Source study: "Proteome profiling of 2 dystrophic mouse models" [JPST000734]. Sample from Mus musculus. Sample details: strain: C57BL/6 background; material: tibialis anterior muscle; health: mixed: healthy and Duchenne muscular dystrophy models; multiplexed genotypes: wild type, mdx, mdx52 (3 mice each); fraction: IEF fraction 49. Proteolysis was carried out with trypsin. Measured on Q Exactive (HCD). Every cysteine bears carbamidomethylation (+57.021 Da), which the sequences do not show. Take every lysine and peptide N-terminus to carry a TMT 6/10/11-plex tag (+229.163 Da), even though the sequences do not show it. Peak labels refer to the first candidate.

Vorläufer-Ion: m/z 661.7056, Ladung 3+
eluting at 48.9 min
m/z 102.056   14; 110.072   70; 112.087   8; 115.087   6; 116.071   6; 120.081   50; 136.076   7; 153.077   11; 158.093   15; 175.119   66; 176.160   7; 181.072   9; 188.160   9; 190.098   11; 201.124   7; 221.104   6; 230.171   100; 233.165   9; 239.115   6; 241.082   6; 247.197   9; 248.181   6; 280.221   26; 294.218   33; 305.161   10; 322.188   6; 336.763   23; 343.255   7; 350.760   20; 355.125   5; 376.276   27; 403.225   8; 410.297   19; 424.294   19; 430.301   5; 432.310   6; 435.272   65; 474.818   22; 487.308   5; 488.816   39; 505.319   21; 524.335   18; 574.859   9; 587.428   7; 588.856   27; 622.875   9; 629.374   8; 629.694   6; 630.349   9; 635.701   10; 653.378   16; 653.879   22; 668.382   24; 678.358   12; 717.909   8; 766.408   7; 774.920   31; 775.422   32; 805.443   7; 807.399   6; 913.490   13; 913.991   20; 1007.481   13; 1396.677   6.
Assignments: {"175.119": "y1", "322.188": "y2", "435.272": "y3", "678.358": "y5", "807.399": "y6", "1007.481": "y8", "1396.677": "y11", "587.428": "b1", "294.218": "b1²⁺", "350.760": "b2²⁺", "424.294": "b3²⁺", "488.816": "b4²⁺", "524.335": "b5²⁺", "588.856": "b6²⁺", "653.378": "b7²⁺", "774.920": "b9²⁺", "158.093": "y1-NH3", "305.161": "y2-NH3", "766.408": "b9-NH3²⁺", "102.056": "Imm-E", "112.087": "Imm-R-NH3", "120.081": "Imm-F", "230.171": "cleaved tag", "653.879": "b7²⁺ isotope", "775.422": "b9²⁺ isotope"}
Best hit: KLFEAEEQDLFR
Confidence: 99%
Also possible: none found
Modifications: only the fixed ones
Error: +3.6 ppm
Intensity explained: 57%
From protein: EH domain-containing protein 3 (Ehd3, Q9QXY6)
Protein's organism: Mus musculus
Measured neutral mass: 1982.095 Da